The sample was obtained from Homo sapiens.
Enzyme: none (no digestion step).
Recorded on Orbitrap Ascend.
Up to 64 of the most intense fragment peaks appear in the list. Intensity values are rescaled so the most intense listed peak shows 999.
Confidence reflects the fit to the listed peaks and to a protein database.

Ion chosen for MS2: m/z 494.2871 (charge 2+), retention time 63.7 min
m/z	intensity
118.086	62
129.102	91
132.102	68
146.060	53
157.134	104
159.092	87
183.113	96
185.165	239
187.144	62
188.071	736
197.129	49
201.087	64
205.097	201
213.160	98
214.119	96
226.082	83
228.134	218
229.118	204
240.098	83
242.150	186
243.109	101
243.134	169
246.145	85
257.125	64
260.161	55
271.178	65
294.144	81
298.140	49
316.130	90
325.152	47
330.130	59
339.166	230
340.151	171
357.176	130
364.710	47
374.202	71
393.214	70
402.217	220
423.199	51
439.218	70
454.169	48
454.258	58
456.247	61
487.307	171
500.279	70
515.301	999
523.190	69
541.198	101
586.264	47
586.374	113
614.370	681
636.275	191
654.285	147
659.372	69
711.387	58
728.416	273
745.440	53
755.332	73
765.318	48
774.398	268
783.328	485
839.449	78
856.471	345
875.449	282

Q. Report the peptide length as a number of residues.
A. It has 9 residues.

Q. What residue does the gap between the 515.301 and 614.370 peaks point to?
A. Observed difference: 99.069. Matching residue: valine (V). Residue mass: 99.068.

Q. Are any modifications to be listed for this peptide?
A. No.

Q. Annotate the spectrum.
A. y1 132.102; y2 260.161; y3 374.202; b3 271.178; b4 402.217; b5 515.301; b6 614.370; b7 728.416; b7²⁺ 364.710; b8 856.471; y2-H2O 242.150; y2-NH3 243.134; y3-NH3 357.176; y4-NH3 456.247; b2-NH3 183.113; b7-NH3 711.387; b8-NH3 839.449; a5 487.307; a6 586.374

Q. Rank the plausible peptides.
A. KAAMIVNQL - 99%

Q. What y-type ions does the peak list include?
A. y1, y2 and y3.